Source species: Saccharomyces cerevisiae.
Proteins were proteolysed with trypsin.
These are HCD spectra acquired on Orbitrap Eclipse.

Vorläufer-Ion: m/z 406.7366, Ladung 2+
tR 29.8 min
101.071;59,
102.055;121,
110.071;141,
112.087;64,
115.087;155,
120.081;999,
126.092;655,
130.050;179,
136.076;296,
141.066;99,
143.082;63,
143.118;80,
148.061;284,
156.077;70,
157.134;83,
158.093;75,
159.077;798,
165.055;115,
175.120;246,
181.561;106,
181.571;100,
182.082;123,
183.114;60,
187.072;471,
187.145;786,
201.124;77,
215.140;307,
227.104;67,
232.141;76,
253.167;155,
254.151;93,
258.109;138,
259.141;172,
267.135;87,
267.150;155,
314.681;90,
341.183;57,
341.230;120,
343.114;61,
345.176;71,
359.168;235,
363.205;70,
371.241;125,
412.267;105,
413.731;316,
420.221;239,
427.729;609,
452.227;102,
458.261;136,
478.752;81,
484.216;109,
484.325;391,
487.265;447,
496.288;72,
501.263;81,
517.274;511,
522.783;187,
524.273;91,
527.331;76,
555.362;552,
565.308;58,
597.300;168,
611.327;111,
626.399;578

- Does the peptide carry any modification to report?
  No, there is none to report.

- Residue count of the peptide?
  Length: 8 residues.

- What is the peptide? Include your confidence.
  DAAALRPV
Confidence in the match: firm

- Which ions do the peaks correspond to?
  {"215.14": "y2", "371.24": "y3", "484.33": "y4", "555.36": "y5", "626.40": "y6", "187.07": "b2", "258.11": "b3", "159.08": "a2", "341.23": "int(ALR)", "412.27": "int(AALR)", "112.09": "immonium R-NH3"}

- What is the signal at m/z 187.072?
  At m/z 187.072: b2, corresponding to the first 2 residues (DA), charge 1+.

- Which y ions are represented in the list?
  y2, y3, y4, y5 and y6.

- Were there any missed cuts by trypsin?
  There are none.

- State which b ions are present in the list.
  b2 and b3.